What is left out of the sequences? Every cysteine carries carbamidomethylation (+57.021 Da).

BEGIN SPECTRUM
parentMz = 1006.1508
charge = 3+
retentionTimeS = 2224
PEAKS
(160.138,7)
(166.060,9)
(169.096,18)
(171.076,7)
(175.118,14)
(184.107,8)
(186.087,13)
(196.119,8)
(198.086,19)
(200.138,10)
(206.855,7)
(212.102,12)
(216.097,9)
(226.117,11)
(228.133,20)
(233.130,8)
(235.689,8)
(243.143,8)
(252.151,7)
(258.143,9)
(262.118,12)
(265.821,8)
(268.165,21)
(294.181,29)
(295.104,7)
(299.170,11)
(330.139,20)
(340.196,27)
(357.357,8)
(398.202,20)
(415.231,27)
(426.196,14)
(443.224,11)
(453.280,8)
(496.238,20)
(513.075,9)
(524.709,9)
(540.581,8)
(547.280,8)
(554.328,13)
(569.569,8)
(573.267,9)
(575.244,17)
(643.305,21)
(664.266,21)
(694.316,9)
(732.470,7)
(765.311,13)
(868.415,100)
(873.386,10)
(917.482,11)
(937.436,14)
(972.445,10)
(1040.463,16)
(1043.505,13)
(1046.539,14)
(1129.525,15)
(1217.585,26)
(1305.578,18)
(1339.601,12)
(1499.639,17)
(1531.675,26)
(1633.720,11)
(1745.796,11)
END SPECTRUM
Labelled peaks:
b3-H2O 198.086
b3 216.097
y2 294.181
int. ANI 299.170
b4 330.139
int. PNK 340.196
a5 415.231
b5-NH3 426.196
b5 443.224
int. PNKL 453.280
y4 496.238
int. PNKLT 554.328
b6-NH3 573.267
int. PQFSD 575.244
y5 643.305
int. PEHQGD 664.266
y7 868.415
y9 1040.463
y11 1305.578
y13 1531.675
y15 1745.796
Possible peptides:
#1 GSANIFNLDPNKLTPEHQGDPQFSDFK - 0.90
Theoretical neutral mass: 3015.4363 Da
Precursor error: -1.9 ppm
Explained intensity: 48%
Bonds covered: 11 of 26
Taxon: Flavobacterium johnsoniae
Measured neutral mass: 3015.431 Da
Residues whose order the peaks leave open: G1-A3, F6-K12, L13-T14, P15-E16, H17-Q18, G19-D20, P21-Q22, S24-D25, F26-K27

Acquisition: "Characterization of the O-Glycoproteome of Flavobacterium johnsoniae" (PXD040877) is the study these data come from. The sample material stems from Flavobacterium johnsoniae UW101. Recorded for this sample: strain: UW101; material: soluble fraction; extract: SDS-PAGE gel bands, trypsin digest. Cleavage enzyme: trypsin. For these measurements the instrument was Orbitrap Fusion Lumos.